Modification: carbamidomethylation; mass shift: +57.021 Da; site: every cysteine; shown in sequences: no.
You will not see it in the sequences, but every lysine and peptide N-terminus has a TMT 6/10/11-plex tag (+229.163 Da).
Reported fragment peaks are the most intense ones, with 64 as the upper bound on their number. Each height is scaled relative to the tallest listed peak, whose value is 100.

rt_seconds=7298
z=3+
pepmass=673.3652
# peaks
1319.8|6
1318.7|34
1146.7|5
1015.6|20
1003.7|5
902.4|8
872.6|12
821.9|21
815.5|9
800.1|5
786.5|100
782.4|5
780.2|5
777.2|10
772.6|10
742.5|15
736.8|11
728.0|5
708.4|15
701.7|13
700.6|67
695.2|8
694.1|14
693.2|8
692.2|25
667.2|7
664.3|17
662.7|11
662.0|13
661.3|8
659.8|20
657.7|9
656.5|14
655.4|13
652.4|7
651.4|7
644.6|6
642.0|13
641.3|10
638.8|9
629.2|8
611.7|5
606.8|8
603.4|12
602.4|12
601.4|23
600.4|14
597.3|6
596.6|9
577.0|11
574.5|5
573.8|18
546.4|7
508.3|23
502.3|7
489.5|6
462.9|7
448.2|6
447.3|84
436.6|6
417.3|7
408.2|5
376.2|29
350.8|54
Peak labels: 376.2 y1 +K, 447.3 y2 +A, 546.4 y3 +V, 700.6 y5 +PG, 350.8 y5++, 815.5 y6 +D, 872.6 y7 +G, 1003.7 y8 +M, 502.3 y8++, 638.8 y10++ +CL, 629.2 b4, 742.5 b5 +I, 902.4 b6 +C, 1015.6 b7 +L, 508.3 b7++, 1146.7 b8 +M, 573.8 b8++, 1318.7 b10 +GD, 659.8 b10++, 708.4 b11++ +P, 736.8 b12++ +G, 786.5 b13++ +V, 821.9 b14++ +A, 800.1 y13-H2O++, 728.0 b12-H2O++, 601.4 a4, 448.2 y2 13C, 701.7 y5 13C, 1319.8 b10 13C
Assignment: GDLNICLMGDPGVAK [99%]
Modifications: only the fixed ones
Chemical formula: C81[13C]8H150N20[15N]2O26S2
Mass error: -0.2 ppm
Cleavages seen: 11 of 14
Taxon: Paratrimastix pyriformis
Observed mass: 2017.074 Da
Residues the ladder does not order: G1-N4

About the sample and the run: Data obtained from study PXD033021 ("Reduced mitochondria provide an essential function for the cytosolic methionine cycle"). The sample under study is from Paratrimastix pyriformis. Sample conditions: material: cells; tmt channels: differential centrifugation subcellular fractions (LOPIT). Digestion enzyme: trypsin. The instrument was Orbitrap Fusion, and the fragmentation method was CID. The fragment scans are low resolution (about ±0.5 m/z).